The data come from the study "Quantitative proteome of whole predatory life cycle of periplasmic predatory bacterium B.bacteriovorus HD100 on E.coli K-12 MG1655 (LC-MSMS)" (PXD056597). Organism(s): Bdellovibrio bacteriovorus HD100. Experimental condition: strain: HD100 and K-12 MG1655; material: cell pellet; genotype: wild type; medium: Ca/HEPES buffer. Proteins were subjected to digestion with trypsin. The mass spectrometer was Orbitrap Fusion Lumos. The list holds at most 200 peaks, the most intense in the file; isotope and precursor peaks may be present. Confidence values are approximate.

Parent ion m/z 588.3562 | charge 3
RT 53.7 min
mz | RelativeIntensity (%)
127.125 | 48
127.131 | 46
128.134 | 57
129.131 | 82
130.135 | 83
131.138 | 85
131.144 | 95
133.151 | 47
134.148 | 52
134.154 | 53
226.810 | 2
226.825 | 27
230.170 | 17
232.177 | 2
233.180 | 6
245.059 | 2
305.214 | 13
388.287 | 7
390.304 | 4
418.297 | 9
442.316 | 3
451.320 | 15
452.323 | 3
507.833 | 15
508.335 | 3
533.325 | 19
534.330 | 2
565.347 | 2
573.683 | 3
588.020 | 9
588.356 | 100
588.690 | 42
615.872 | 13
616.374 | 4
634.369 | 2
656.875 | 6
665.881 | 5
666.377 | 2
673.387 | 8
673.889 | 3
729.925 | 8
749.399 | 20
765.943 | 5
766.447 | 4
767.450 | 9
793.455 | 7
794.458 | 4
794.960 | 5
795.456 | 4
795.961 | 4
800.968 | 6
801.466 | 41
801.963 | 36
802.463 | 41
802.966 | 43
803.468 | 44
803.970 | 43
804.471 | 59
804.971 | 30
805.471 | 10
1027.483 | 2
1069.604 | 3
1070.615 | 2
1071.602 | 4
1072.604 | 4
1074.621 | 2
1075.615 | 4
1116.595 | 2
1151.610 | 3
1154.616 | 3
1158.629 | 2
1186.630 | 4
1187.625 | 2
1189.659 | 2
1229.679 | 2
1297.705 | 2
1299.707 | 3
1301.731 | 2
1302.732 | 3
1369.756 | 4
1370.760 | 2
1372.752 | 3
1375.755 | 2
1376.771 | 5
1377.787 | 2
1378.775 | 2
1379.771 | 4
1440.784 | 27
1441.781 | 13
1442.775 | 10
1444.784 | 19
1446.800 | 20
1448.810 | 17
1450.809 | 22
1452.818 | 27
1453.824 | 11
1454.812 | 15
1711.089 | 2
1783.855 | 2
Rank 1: (tmtpro)-LDTDMK(tmtpro)K(tmtpro) (0.99)
Mods: a TMTpro tag on the N-terminus, a TMTpro tag on K6 and a TMTpro tag on K7 | Theoretical neutral mass: 1762.0480 Da | Matched intensity: 56% | Bonds covered: 6 of 6 | Neutral mass: 1762.047 Da
Annotation:
- 451.320: y1
- 442.316: y2^2+
- 507.833: y3^2+
- 565.347: y4^2+
- 615.872: y5^2+
- 673.387: y6^2+
- 418.297: b1
- 533.325: b2
- 634.369: b3
- 749.399: b4
- 656.875: b6^2+
- 390.304: a1
- 588.356: precursor^3+
- 305.214: tag ion
- 127.125: tag reporter
- 127.131: tag reporter
- 128.134: tag reporter
- 129.131: tag reporter
- 130.135: tag reporter
- 131.138: tag reporter
- 131.144: tag reporter
- 133.151: tag reporter
- 134.148: tag reporter
- 134.154: tag reporter
- 452.323: y1 isotope
- 508.335: y3^2+ isotope
- 534.330: b2 isotope
- 588.690: precursor^3+ isotope
- 616.374: y5^2+ isotope
- 673.889: y6^2+ isotope